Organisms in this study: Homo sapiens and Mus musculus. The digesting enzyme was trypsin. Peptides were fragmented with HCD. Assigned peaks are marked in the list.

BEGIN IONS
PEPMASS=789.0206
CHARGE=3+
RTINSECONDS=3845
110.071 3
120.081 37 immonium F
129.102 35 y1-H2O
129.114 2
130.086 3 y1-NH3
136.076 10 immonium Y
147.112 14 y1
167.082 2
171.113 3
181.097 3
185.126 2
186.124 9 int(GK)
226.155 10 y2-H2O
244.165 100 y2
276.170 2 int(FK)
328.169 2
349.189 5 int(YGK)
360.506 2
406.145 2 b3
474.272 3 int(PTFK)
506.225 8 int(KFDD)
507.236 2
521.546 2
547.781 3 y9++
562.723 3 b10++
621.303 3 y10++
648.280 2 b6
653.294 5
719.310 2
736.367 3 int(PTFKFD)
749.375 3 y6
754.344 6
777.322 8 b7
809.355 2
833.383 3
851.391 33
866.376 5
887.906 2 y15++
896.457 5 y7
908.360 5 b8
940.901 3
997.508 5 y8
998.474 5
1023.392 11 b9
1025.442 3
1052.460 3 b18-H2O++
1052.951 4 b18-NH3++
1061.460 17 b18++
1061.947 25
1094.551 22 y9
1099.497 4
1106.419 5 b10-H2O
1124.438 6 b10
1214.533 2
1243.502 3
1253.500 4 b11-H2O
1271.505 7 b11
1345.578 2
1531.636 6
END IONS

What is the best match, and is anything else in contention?
[Gln->pyro-Glu]-QMYGKGEMDTFPTFKFDDPK
Match confidence: confident, 99%
Next best: none

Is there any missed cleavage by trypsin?
Yes, 2: after K5 and K15.

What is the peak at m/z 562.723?
The identity of the m/z 562.723 peak is b10++: the first 10 residues (QMYGKGEMDT), charge 2+.

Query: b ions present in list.
b3, b6, b7, b8, b9, b10, b11 and b18.

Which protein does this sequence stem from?
ATP synthase peripheral stalk subunit F6, mitochondrial (Atp5pf, P97450, Mus musculus), residues 80 to 99.